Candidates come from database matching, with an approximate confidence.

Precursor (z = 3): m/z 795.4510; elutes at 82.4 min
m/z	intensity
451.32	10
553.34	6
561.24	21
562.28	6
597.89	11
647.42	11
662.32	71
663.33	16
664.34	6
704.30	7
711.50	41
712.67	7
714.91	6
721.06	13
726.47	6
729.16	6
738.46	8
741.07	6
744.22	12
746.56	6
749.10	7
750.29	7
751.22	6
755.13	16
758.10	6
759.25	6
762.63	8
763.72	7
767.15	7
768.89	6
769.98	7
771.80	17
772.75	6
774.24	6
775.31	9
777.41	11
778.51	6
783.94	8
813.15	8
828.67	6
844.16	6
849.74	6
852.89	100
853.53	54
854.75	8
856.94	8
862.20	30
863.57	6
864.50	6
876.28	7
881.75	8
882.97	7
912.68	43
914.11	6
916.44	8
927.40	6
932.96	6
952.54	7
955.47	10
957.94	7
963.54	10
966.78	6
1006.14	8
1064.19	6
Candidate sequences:
  [TMTpro]-ILATYLSGAQVSTITPTSTR (0.90)
PTMs: a TMTpro tag on the N-terminus | Elemental formula: C99[13C]7H179N25[15N]2O34 | Calculated mass: 2383.3283 Da | Error: +1.2 ppm | Share of listed intensity explained: 47% | Bonds covered: 6 of 19 | Taxon: Homo sapiens | Specificity: one end was not made by the enzyme | Residues the ladder does not order: I1-A9, Q10-V11, P16-R20
Matched peaks: 561.24 is y5 | 562.28 is y5 M+1 | 597.89 is b9++ | 662.32 is y6 | 663.33 is y6 M+1 | 711.50 is b11++ | 755.13 is b12++ | 775.31 is y7 | 852.89 is b14-H2O++ | 862.20 is b14++ | 912.68 is b15++ | 963.54 is y9

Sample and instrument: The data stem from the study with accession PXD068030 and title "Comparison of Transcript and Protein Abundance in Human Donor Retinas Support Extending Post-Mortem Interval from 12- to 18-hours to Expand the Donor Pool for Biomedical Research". Sample: Homo sapiens. Proteolysis: trypsin. Note that the data were acquired on Orbitrap Eclipse with CID fragmentation. Fragment masses are of low resolution, good to about 0.5 m/z.